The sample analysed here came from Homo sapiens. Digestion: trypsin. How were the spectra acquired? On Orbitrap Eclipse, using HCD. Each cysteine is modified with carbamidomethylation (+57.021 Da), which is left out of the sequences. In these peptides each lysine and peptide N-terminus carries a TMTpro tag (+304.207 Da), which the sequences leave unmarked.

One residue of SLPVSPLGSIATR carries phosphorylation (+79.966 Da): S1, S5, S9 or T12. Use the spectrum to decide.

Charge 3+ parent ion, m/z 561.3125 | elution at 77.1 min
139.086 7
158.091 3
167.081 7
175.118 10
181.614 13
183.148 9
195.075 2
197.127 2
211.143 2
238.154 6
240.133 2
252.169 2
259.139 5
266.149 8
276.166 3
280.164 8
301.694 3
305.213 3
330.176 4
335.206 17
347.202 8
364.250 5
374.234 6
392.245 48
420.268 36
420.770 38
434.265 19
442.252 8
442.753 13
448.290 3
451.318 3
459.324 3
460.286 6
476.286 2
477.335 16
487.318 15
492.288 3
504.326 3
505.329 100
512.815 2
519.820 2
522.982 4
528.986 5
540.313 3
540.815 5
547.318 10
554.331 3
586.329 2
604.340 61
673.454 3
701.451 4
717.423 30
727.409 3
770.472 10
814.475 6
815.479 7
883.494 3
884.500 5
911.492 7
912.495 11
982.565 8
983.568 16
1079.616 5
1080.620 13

The modification sits at S5, so the peptide is SLPVS[Phospho]PLGSIATR. The modification must be on S5, not on S1, to fit b1 at 392.245, b2 at 505.329 and b4 at 701.451. y5 at 547.318, y6 at 604.340 and y7 at 717.423 can be matched with the modification on S5, but not with it on S9. The ion evidence from y5 at 547.318, y6 at 604.340 and y7 at 717.423 matches a modified S5 and not a modification on T12.

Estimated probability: 99%
Assigned peaks: y1-NH3 at 158.09, y1 at 175.12, int(LP-CO) at 183.15, int(PV) at 197.13, int(LP) at 211.14, y2-NH3 at 259.14, y2 at 276.17, whole tag at 305.21, y3-NH3 at 330.18, y3 at 347.20, a1 at 364.25, b1 at 392.25, y9-H3PO4(2+) at 442.25, y4 at 460.29, a2 at 477.34, b2-H2O at 487.32, b2 at 505.33, y11-H3PO4(2+) at 540.31, y5 at 547.32, y6-H2O at 586.33, y6 at 604.34, a4 at 673.45, b4 at 701.45, y7 at 717.42, b5-H3PO4 at 770.47, y8 at 814.48, y9-H3PO4 at 883.49, y10-H3PO4 at 982.57, y11-H3PO4 at 1079.62